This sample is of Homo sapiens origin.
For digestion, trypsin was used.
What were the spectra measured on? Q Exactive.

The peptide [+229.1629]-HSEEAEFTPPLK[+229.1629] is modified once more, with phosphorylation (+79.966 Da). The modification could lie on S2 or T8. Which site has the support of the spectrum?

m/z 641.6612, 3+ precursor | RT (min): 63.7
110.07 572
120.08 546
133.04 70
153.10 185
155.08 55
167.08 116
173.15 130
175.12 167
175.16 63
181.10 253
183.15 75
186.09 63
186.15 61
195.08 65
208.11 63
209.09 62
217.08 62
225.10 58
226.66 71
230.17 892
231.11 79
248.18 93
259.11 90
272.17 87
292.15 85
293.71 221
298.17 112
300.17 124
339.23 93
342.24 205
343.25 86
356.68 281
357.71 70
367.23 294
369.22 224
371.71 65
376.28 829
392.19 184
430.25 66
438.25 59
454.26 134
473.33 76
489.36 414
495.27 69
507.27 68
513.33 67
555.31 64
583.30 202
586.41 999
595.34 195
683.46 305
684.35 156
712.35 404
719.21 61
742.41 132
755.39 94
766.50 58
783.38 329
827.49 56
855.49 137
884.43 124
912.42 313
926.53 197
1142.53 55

The signal assigned to b4 at 712.35, b5 at 783.38 and b6 at 912.42 is compatible with T8 and not with S2. The residue carrying it is T8: [+229.1629]-HSEEAEFT[+79.9663]PPLK[+229.1629].

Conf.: 99%
Ion assignments: {"y3": 586.41, "cleaved tag": 230.17, "y1": 376.28, "imm. H": 110.07, "imm. F": 120.08, "y2": 489.36, "b4": 712.35, "b5": 783.38, "b6": 912.42, "y4": 683.46, "b1": 367.23, "b4++": 356.68, "y3++": 293.71, "y4++": 342.24, "b3": 583.30, "b5++": 392.19, "a4": 684.35, "b2": 454.26, "a6": 884.43, "a5": 755.39, "a1": 339.23, "b3++": 292.15, "a3": 555.31, "internal SE": 217.08, "y5-H3PO4": 766.50, "b8-H3PO4": 1142.53}